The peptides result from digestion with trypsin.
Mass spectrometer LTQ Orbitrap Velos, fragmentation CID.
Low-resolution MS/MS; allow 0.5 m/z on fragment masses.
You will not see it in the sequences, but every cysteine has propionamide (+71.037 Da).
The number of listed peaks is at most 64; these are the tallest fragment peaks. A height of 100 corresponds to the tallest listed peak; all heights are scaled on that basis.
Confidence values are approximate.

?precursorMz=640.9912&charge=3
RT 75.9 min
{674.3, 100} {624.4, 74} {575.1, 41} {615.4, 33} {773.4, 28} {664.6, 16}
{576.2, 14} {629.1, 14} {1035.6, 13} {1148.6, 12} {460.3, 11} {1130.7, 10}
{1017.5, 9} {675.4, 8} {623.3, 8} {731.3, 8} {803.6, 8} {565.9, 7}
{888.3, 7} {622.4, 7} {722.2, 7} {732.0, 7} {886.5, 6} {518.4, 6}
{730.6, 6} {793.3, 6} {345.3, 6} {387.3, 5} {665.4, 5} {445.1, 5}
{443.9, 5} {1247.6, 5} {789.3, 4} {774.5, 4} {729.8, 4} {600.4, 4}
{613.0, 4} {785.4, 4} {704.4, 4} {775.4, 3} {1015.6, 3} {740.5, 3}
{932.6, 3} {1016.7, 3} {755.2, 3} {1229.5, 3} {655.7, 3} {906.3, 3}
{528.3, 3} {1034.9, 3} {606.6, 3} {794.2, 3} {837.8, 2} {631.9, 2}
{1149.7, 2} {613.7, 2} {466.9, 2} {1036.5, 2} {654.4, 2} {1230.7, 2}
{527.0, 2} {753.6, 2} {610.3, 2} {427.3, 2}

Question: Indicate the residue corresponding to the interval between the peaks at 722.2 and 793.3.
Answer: They sit 71.1 apart, and that matches alanine (A) (residue mass 71.0).

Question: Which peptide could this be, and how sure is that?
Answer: ESVFMQALELVVDDPTK (secure, 99%)

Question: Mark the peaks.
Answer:
- 674.3: y6
- 624.4: b11++
- 575.1: y5 or b10++
- 615.4: b11-H2O++
- 773.4: y7
- 664.6: y12++
- 1035.6: b9
- 1148.6: b10
- 460.3: y4
- 1130.7: b10-H2O
- 1017.5: b9-H2O
- 675.4: y6 M+1
- 731.3: b13++
- 803.6: y14++
- 722.2: b6
- 886.5: y8
- 518.4: b9++
- 793.3: b7
- 345.3: y3
- 443.9: y8++
- 1247.6: b11
- 774.5: y7 M+1
- 600.4: y11++
- 1015.6: y9
- 906.3: b8
- 794.2: b7 M+1
- 1149.7: b10 M+1
- 1036.5: b9 M+1

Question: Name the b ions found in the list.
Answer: b6, b7, b8, b9, b10, b11 and b13.

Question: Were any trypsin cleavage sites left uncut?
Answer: It has none.

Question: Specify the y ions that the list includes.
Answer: y3, y4, y6, y7, y8, y9, y11, y12 and y14.